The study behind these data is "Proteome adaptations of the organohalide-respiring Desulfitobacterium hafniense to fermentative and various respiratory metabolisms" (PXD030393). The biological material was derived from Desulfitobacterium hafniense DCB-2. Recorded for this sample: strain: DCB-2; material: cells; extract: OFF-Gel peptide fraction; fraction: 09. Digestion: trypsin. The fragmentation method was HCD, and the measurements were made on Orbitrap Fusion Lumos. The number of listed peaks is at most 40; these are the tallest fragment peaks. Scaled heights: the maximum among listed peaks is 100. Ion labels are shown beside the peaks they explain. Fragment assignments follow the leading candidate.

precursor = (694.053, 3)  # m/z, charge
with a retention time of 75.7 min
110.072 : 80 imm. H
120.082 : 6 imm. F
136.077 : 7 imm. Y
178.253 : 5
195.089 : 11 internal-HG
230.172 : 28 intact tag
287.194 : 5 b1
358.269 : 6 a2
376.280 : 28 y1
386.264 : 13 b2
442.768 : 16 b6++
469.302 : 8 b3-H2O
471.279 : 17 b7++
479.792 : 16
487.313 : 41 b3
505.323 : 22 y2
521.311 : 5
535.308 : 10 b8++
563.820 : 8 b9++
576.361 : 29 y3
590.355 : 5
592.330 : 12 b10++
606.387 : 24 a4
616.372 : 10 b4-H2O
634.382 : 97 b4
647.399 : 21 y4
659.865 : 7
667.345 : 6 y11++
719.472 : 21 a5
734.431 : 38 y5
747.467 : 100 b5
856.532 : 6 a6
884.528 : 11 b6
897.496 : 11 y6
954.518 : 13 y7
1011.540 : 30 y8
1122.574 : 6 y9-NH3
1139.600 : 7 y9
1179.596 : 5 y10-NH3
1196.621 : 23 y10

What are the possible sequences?
* [TMT6plex]-GVTFLHGQGGYSAAEK[TMT6plex] (99%)